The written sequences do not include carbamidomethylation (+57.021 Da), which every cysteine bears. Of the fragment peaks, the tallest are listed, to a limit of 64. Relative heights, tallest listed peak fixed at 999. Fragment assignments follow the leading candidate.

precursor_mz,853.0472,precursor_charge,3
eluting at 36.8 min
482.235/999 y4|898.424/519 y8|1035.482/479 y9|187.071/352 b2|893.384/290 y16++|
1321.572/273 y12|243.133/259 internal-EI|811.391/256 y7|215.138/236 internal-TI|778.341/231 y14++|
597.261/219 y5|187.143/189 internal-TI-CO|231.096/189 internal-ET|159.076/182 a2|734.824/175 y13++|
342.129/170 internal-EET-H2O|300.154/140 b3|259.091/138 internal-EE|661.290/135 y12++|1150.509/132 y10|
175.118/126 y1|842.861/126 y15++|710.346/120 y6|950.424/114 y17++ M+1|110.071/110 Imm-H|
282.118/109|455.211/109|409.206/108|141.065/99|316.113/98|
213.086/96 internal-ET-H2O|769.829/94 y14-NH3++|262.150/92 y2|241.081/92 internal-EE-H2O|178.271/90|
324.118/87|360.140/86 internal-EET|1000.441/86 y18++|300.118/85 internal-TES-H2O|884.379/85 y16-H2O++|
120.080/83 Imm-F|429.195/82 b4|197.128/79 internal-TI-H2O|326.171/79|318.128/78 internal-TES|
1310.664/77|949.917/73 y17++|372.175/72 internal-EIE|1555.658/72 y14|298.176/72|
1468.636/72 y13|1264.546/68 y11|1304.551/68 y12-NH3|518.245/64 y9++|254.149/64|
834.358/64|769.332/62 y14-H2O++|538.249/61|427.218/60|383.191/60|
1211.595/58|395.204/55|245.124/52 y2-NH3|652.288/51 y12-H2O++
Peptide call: GEIEETITESFGNDHSTLDGYSR
Confidence in the match: 99%
Modifications: none
Chemical formula: C107H161N29O44
Intensity explained: 85%
Cleavages seen: 20 of 22
Protein: Dickkopf-related protein 1 (DKK1, O94907)
Taxon: Homo sapiens
Neutral mass: 2556.120 Da

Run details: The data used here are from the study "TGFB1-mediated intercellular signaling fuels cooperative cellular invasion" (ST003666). The sample was prepared from Homo sapiens. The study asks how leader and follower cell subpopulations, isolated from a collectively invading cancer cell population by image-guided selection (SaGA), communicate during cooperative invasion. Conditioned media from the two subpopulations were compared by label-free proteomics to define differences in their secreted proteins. Experimental condition: material: conditioned medium; strain: leader subpopulation. Proteolysis: trypsin. Instrument = Thermo Orbitrap Fusion Lumos Tribrid; fragmentation = HCD.